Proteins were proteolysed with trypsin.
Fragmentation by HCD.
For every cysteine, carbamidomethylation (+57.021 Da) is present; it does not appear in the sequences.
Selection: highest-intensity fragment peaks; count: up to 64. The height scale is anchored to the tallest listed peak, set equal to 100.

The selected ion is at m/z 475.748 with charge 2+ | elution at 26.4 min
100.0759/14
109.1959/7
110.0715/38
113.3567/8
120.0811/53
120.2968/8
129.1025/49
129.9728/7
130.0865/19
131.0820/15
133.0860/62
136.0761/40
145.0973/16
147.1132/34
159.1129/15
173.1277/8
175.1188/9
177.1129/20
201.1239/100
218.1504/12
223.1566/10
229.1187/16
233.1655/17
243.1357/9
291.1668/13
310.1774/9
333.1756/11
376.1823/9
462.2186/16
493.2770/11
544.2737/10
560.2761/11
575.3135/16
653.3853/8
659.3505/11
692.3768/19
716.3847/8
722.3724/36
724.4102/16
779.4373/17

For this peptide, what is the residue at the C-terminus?
Lysine, K.

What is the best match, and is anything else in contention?
DIFIEDAK
Conf.: high
Could also be: none close

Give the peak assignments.
120.0811 [F immonium]; 129.1025 [y1-18]; 130.0865 [y1-17]; 147.1132 [y1]; 201.1239 [a2]; 218.1504 [y2]; 229.1187 [b2]; 333.1756 [y3]; 376.1823 [b3]; 462.2186 [y4]; 722.3724 [y6]

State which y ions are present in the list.
y1, y2, y3, y4 and y6.

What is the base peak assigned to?
The peak at m/z 201.1239 is a2: the first 2 residues (DI), charge 1+, minus CO.